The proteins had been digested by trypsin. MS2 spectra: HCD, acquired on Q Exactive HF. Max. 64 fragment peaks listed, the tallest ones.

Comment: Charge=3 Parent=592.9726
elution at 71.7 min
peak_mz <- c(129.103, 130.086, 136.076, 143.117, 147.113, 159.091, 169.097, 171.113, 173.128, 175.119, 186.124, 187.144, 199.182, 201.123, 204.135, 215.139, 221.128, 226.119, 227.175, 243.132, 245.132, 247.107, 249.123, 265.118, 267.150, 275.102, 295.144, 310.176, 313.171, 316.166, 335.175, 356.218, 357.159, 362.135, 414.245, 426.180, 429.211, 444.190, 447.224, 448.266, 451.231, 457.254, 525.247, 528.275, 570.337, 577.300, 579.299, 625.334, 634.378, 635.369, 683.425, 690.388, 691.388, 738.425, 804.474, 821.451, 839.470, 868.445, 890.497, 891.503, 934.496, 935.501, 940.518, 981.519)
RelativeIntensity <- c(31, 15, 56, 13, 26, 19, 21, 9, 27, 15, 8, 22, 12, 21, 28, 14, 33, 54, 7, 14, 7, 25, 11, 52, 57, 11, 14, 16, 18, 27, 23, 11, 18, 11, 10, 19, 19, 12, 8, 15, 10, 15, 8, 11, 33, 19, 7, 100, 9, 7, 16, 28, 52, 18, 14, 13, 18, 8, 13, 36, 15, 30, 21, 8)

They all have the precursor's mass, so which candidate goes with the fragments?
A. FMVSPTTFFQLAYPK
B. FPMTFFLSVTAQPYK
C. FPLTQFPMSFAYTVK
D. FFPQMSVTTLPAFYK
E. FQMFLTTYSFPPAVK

D, that is, FFPQMSVTTLPAFYK. Matched fragment ions of the b and y series: 1 for A, 3 for B, 2 for C, 8 for D and 1 for E.

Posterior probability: 0.99
Marked peaks:
  147.113 y1
  310.176 y2
  625.334 y5
  313.171 y5^2
  738.425 y6
  839.470 y7
  940.518 y8
  295.144 b2
  129.103 y1-H2O
  130.086 y1-NH3
  821.451 y7-H2O
  267.150 a2
  316.166 int PAF
  357.159 int PQM
  444.190 int PQMS
  136.076 imm(Y)